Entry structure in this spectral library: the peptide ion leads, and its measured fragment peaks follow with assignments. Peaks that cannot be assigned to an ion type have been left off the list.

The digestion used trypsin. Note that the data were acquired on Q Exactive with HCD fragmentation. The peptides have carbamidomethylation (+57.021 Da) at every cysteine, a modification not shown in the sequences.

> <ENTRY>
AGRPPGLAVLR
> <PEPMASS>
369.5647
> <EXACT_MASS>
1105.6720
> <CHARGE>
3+
           m/z  интенсивность      отнесение
        86.097           1000   immonium L/I
       112.087             58 immonium R-NH3
       158.093             47         y1-NH3
       175.119            307             y1
       268.651             61           b6++
       271.176             81         y2-NH3
       285.165             82             b3
       288.203            247             y2
       325.192             51           b7++
       382.217             53             b4
       387.271            284             y3
       458.308            445             y4
       508.296             44             a6
       518.324            128          y10++
       536.294            360             b6
       621.386             90             a7
       628.414             53             y6
       649.378            161             b7
Confidence: 0.99

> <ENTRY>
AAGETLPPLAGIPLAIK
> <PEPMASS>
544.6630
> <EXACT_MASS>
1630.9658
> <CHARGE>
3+
           m/z  интенсивность      отнесение
       115.087            368             a2
       129.102            507         y1-H2O
       130.087            312         y1-NH3
       143.082            311             b2
       147.113            502             y1
       260.195            197             y2
       270.108            169 internal GET-H2O
       282.182            302   internal PLA
       288.119            133   internal GET
       452.288            163 internal PLAGI
       496.829            282          y10++
       525.270            286         b6-H2O
       541.372           1000             y5
       549.340            154 internal PPLAGI
       640.333            288             b7
       711.477            495             y7
       782.513            695             y8
       895.600            169             y9
       992.648            254            y10
      1089.702            172            y11
Confidence: 0.99

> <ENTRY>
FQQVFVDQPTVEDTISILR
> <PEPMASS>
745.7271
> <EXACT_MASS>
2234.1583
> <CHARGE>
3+
           m/z  интенсивность      отнесение
       171.113            122 internal PT-CO
       173.129             61 internal TV-CO
       175.119            175             y1
       181.097            176 internal PT-H2O
       199.108            138    internal PT
       200.139             80 internal QV-CO
       201.124             92    internal TV
       215.102             80    internal VD
       219.149            100 internal VF-CO
       228.134            113    internal QV
       244.093            188    internal DQ
       247.144            153    internal VF
       259.108             98         b2-NH3
       276.134            461             b2
       288.203            117             y2
       343.161             97   internal VDQ
       362.171             92   internal FVD
       375.202            106   internal QVF
       387.165             57         b3-NH3
       401.286             91             y3
       404.193            406             b3
       427.222             64  internal PTVE
       475.268             64             a4
       486.233             93         b4-NH3
       488.319            412             y4
       490.229             88  internal FVDQ
       503.261            362             b4
       542.243             74 internal PTVED
       601.403            234             y5
       613.342            109      y11-H2O++
       622.347            550          y11++
       633.303             64         b5-NH3
       650.329            280             b5
       677.372             91      y12-H2O++
       702.451            351             y6
       732.375             57         b6-NH3
       749.398            214             b6
       817.478            544             y7
       864.426            100             b7
       928.512            104         y8-H2O
       946.520           1000             y8
       975.461             72         b8-NH3
       992.484            205             b8
      1045.590            530             y9
      1146.638            269            y10
      1225.680            286        y11-H2O
      1243.689            572            y11
Confidence: 0.99

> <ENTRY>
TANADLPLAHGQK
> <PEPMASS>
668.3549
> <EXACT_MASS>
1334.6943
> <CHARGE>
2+
           m/z  интенсивность      отнесение
       101.072             33     immonium Q
       129.102             18         y1-H2O
       145.097            263             a2
       147.113             60             y1
       158.092             84 internal AN-CO
       173.092            242             b2
       186.087            261    internal AN
       269.125             12         b3-H2O
       287.135            235             b3
       301.114            179   internal NAD
       330.175             18             a4
       332.192            118             y3
       340.161             13         b4-H2O
       341.148             18         b4-NH3
       358.173            118             b4
       372.151             21  internal ANAD
       375.717             34           y7++
       414.199             37  internal NADL
       419.238             20  internal PLAH
       432.258             39           y8++
       451.240             12         y4-H2O
       455.188             68         b5-H2O
       456.170             58         b5-NH3
       469.252            175             y4
       473.199            162             b5
       489.769             15           y9++
       525.288             33          y10++
       540.287            129             y5
       558.289             12             a6
       568.268             49         b6-H2O
       569.259             59         b6-NH3
       573.799             34      y11-NH3++
       582.313            104          y11++
       586.285             62             b6
       617.832             30          y12++
       653.369             56             y6
       659.352             20   parent-H2O++
       659.845             52   parent-NH3++
       750.425           1000             y7
       863.510            236             y8
       961.511             15         y9-NH3
       978.538            335             y9
      1004.512             18            b10
      1049.578            167            y10
      1163.618            130            y11
Confidence: 0.99